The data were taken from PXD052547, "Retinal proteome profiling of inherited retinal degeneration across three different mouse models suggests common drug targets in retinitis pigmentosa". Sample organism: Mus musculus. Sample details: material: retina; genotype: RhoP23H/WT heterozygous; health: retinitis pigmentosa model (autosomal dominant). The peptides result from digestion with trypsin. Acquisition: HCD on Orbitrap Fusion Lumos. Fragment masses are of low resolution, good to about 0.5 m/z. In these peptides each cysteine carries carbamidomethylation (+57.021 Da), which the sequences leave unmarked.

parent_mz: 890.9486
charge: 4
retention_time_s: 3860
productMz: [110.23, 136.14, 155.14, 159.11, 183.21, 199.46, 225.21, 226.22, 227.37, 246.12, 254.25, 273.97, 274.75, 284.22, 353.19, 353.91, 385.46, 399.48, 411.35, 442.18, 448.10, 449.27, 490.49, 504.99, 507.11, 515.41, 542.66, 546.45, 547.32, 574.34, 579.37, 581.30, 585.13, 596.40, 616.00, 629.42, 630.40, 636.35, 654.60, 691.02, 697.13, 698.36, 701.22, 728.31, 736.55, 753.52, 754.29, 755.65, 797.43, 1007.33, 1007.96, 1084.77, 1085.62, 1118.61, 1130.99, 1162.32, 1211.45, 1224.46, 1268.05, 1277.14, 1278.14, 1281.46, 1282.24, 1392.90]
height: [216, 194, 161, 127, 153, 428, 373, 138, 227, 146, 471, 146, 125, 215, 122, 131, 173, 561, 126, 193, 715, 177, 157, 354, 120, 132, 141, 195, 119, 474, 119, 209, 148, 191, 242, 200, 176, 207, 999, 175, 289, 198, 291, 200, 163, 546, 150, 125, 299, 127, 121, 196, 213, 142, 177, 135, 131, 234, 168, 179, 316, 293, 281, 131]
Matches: {"RPHDYQPLPGMSENPSVYVPGVVSTVVPDSAHK at M+1": "likely, 80%", "RPHDYQPLPGMSEN[+0.9840]PSVYVPGVVSTVVPDSAHK": "unlikely, 5%"}
Species: Mus musculus
Neutral mass: 3559.765 Da (M+1 peak)
Peaks accounted for for the leading candidate:
110.23: imm H
136.14: imm Y
254.25: b2
284.22: y2
399.48: b6^2
442.18: y4
448.10: b7^2
581.30: b10^2
636.35: y6-H2O or b17^3
654.60: y6
697.13: y14^2
753.52: y7
797.43: b6
1084.77: b19^2
1211.45: b22^2
1277.14: y25^2
1392.90: y14